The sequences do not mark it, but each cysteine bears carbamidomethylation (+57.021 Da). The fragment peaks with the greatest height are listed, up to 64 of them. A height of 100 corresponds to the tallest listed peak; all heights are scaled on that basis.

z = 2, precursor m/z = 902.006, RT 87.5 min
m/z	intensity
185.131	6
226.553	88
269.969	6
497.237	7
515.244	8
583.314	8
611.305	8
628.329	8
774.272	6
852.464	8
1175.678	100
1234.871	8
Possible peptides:
1. IASENLPLIYTVNSLR (45%)
2. LASENLPLIYTVNSLR (45%)
The I/L forms fit the peaks equally well.
Annotation, taking the likeliest candidate:
185.131	6	b2+
226.553	88	unknown
269.969	6	unknown
497.237	7	b5-H2O+
515.244	8	b5+
583.314	8	unknown
611.305	8	b6-NH3+
628.329	8	b6+
774.272	6	unknown
852.464	8	y7+
1175.678	100	y10+
1234.871	8	unknown

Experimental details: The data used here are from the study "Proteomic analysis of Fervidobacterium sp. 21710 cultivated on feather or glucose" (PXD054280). The sample: organism: Fervidobacterium sp; strain: DSM 21710; genome: CP126500. Digestion: trypsin. Instrument | Orbitrap Exploris 480.